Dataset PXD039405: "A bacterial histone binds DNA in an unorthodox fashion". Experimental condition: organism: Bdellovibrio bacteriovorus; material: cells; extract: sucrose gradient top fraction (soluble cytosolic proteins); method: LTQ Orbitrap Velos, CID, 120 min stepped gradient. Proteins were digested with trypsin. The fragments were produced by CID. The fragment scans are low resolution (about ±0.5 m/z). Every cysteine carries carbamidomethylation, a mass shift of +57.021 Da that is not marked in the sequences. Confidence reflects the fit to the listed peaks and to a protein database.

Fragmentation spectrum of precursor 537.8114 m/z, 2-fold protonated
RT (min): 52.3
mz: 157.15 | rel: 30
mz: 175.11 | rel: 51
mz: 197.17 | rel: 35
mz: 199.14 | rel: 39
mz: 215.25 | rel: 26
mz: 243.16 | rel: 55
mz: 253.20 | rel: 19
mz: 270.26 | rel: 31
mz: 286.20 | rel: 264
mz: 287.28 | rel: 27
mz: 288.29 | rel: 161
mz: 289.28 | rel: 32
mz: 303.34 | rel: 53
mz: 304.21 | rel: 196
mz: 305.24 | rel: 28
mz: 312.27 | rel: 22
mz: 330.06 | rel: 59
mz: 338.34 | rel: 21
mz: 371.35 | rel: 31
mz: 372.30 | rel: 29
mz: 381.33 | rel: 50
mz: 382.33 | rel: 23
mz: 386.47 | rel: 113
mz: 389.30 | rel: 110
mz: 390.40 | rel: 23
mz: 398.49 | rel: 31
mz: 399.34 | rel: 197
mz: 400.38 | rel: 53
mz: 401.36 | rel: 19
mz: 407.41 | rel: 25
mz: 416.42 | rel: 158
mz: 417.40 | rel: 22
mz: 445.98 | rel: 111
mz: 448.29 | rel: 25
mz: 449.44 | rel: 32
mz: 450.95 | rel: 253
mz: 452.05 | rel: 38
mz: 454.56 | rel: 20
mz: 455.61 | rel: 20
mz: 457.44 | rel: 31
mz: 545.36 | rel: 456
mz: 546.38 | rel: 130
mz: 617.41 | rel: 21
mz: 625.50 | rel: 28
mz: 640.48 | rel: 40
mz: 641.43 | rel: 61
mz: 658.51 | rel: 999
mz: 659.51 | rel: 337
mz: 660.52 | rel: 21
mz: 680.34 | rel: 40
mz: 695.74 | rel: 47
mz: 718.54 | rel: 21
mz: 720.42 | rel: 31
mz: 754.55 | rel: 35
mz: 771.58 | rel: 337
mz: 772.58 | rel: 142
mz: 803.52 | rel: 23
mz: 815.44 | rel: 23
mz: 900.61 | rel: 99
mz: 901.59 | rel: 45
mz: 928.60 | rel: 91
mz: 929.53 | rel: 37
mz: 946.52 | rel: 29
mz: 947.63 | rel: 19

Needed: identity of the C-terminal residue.
Lysine (K).

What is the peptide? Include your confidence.
SSEIIELRK
Chance of being right: 99%

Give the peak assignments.
ion	m/z
b(2)-H2O	157.15
b(2)	175.11
b(3)-H2O	286.20
y(2)	303.34
b(3)	304.21
y(6)^2+	386.47
a(4)	389.30
y(3)-NH3 or b(4)-H2O	399.34
y(3)	416.42
y(7)^2+	450.95
y(4)	545.36
y(4) 13C	546.38
y(5)-H2O	640.48
y(5)	658.51
y(5) 13C	659.51
y(6)	771.58
y(7)	900.61
y(7) 13C	901.59
b(8)	928.60
b(8) 13C	929.53

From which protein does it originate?
DNA gyrase subunit B (gyrB, Q6MRR8, Bdellovibrio bacteriovorus), residues 686 to 694.

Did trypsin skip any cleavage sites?
The sequence shows 1: after R8.

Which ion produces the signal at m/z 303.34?
Peak m/z 303.34 -> y(2): the last 2 residues (RK), charge 1+.

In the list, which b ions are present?
b2, b3 and b8.